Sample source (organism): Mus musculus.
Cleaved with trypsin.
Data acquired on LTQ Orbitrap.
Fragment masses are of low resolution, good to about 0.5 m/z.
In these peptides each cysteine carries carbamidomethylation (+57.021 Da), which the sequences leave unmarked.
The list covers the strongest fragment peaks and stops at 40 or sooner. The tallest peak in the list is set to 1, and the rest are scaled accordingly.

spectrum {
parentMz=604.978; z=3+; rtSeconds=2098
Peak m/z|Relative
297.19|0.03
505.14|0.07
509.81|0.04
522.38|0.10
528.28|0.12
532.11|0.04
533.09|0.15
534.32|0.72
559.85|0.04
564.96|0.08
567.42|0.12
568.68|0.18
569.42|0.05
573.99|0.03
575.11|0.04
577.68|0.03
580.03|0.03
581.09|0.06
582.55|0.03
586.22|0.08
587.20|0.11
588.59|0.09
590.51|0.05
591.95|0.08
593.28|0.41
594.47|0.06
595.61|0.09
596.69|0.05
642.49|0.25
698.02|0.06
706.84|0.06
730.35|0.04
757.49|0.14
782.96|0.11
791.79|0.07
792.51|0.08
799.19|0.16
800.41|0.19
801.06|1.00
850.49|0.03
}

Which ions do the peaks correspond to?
{"y5": 593.28, "y5^2": 297.19, "y6": 730.35, "y8^2": 509.81, "y9^2": 573.99, "y10^2": 642.49, "y13^2": 801.06, "y13^3": 534.32, "y14^2": 850.49, "y14^3": 567.42, "y12^2 or b13-18^2": 757.49, "y5 iso1": 594.47}

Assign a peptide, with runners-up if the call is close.
LVSTEHQCQHPLTTR[Label:13C(6)] (prob. 99%)

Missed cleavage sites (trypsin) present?
None.

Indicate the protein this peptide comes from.
Latent-transforming growth factor beta-binding protein 3 (Ltbp3, Q61810), residues 405 to 419 (shared; other genes: 1).

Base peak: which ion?
The signal at m/z 801.06 is annotated y13^2: the last 13 residues (STEHQCQHPLTTR), charge 2+.